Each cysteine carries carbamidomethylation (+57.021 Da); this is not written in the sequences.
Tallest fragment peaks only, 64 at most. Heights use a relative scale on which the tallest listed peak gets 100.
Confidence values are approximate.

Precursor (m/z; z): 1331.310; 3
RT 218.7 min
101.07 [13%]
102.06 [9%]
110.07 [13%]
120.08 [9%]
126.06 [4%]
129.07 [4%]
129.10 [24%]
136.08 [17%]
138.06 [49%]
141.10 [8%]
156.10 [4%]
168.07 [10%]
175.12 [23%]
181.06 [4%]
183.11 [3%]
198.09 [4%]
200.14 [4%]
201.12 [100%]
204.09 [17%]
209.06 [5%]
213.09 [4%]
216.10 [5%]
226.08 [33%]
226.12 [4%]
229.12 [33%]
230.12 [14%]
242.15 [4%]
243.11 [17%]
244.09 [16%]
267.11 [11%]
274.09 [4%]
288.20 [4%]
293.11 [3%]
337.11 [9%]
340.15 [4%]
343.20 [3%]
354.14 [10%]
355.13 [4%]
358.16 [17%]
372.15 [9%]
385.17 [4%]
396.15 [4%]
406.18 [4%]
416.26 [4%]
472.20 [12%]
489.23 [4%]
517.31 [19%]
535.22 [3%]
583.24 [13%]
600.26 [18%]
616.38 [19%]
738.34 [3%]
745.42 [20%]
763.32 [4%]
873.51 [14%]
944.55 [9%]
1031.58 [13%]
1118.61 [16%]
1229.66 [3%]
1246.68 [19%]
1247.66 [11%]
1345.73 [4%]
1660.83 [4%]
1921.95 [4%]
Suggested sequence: DIENQYETQITQIEHEVSSSGQ(+0.98)EVQSSAKEVTQLR [0.45]; or DIENQYETQITQIEHEVSSSGQEVQSSAKEVTQLR at M+1 [0.45]
A deamidated peptide is hard to tell from a heavier isotope of the unmodified one.
Protein: Keratin, type I cytoskeletal 9 (KRT9, P35527)
Protein positions: 340-374
Labelled peaks under the best match: a2 = 201.12; internal EN-H2O = 226.08; b2 = 229.12; y1 = 175.12; y6 = 745.42; y4 = 517.31; y5 = 616.38; y11 = 1246.68; b5 = 600.26; internal NQ = 243.11; Imm-Y = 136.08; b3 = 358.16; y10 = 1118.61; internal EN = 244.09; y7 = 873.51; internal TQ = 230.12; b5-NH3 = 583.24; Imm-Q = 101.07; y9 = 1031.58; Imm-H = 110.07; b4 = 472.20; internal EH = 267.11; internal ENQ-H2O = 354.14; Imm-E = 102.06; y8 = 944.55; internal ENQ = 372.15; internal QS = 216.10; b3-H2O = 340.15; y18 = 1921.95; y12 = 1345.73; internal EHE = 396.15; internal QS-H2O = 198.09; y15 = 1660.83; b6 = 763.32; y2 = 288.20; y3 = 416.26; internal AK = 200.14; internal QI = 242.15; internal TQI = 343.20; internal YE = 293.11; y11-NH3 = 1229.66

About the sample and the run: Organism(s): Homo sapiens. Recorded for this sample: strain: HUVEC (primary human umbilical vein endothelial cells); material: endothelial cells; extract: cytoplasmic protein fraction; treatment: untreated control; method: Q Exactive, data-dependent acquisition, label-free. Protein cleavage by trypsin. Which fragmentation method? HCD.